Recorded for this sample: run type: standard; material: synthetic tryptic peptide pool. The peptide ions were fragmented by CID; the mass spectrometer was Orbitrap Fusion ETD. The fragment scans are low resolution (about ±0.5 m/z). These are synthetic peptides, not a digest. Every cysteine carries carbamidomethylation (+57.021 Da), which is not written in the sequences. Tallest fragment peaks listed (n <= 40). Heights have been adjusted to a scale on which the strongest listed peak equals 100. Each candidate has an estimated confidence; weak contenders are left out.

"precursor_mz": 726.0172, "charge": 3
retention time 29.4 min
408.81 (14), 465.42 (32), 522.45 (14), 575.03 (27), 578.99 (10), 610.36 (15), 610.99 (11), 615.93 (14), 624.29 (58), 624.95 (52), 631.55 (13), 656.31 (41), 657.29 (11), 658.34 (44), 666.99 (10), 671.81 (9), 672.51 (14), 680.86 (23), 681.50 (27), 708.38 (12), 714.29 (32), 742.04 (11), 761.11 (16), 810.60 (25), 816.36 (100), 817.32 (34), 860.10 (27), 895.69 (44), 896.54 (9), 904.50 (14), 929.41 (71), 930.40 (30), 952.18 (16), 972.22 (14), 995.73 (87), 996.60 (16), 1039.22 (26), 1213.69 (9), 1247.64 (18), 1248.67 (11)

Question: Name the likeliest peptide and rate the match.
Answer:
- VSSLAVHPAGDNVICGSYDSK (confident)

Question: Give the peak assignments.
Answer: 408.81 y7 2+, 465.42 y8 2+, 575.03 b12 2+, 624.29 b13 2+, 656.31 y6, 657.29 y6 13C, 680.86 b14 2+, 742.04 y14 2+, 761.11 b15 2+, 810.60 y15 2+, 816.36 y7, 817.32 y7 13C, 860.10 y16 2+, 895.69 y17 2+, 929.41 y8, 930.40 y8 13C, 952.18 y18 2+, 972.22 b19 2+, 995.73 y19 2+, 1039.22 y20 2+, 1247.64 b13, 1248.67 b13 13C

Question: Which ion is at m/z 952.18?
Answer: The annotation at m/z 952.18 is y18 2+, which stands for the last 18 residues (LAVHPAGDNVICGSYDSK), charge 2+.

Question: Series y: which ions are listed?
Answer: y6, y7, y8, y14, y15, y16, y17, y18, y19 and y20.

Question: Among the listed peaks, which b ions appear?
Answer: b12, b13, b14, b15 and b19.

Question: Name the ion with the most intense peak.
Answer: The ion y7 accounts for m/z 816.36: the last 7 residues (CGSYDSK), charge 1+.